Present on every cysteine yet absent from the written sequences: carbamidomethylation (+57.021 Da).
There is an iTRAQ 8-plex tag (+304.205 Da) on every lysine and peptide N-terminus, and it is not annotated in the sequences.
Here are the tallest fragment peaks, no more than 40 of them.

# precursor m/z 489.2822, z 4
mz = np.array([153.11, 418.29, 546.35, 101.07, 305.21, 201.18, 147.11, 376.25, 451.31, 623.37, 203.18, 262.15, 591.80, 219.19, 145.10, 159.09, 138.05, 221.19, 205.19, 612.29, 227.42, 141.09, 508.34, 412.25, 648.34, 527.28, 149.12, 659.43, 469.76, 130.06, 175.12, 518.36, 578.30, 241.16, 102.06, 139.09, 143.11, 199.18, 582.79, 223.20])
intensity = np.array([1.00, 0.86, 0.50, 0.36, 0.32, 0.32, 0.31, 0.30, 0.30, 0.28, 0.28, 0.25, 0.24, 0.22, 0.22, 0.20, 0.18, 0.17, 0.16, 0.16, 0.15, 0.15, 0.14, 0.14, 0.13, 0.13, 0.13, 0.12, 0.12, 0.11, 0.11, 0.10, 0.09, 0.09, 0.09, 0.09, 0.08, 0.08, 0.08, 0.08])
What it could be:
  LQLLEDDKESR	99%
Calculated monoisotopic mass: 1953.0992 Da | Explained intensity: 37% | Cleavages seen: 9 of 10 | Measured neutral mass: 1953.100 Da
Interpreted peaks: 101.07 = Imm-Q, 102.06 = Imm-E, 175.12 = y(1), 262.15 = y(2), 412.25 = y(4)^2, 418.29 = b(1), 469.76 = y(5)^2, 518.36 = a(2), 527.28 = y(6)^2, 546.35 = b(2), 582.79 = y(7)-H2O^2, 591.80 = y(7)^2, 648.34 = y(8)^2, 659.43 = b(3)

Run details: The sample originates from Capra hircus. Sample details: strain: Anhui white goat; material: ovary; itraq mix: prepubertal and pubertal ovaries. Proteolysis: trypsin. The mass spectrometer was Q Exactive HF.